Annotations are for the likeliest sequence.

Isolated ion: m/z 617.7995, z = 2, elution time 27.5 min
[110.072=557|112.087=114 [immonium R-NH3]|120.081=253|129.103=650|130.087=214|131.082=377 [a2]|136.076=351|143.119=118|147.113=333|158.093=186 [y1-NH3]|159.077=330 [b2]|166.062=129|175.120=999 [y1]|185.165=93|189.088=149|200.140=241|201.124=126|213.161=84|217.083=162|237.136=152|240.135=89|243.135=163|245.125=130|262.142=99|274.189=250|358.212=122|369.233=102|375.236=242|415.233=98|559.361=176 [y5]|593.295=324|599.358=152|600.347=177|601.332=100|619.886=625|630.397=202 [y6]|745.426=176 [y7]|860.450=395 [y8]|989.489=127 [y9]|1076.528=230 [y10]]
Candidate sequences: {"SASEDDASIALR": "99%"}
Precursor error: +0.6 ppm | Share of listed intensity explained: 35% | Bonds covered: 7 of 11

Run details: Proteins were digested with trypsin. The spectra were recorded with HCD fragmentation.